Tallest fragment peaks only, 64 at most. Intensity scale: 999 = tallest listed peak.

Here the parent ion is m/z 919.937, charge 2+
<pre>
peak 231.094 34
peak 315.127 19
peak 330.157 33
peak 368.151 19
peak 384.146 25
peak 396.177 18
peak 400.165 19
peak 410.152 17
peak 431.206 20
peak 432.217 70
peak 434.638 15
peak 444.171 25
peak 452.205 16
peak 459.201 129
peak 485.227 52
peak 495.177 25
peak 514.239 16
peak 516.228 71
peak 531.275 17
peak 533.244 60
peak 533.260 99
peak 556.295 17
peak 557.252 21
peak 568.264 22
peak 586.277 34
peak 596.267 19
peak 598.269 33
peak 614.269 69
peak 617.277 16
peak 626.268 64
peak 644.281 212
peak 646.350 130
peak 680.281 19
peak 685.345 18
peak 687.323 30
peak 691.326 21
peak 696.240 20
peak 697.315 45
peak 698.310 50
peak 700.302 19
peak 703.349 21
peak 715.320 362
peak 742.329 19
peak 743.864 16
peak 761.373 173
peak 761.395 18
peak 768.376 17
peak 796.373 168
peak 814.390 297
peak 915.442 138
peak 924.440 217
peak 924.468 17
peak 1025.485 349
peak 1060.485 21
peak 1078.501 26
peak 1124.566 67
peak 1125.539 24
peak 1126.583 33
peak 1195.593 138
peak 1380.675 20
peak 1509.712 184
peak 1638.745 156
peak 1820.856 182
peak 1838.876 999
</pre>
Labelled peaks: -
Interpretation: no confident match
Neutral mass: 1837.859 Da

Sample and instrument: Proteins were cut into peptides with trypsin.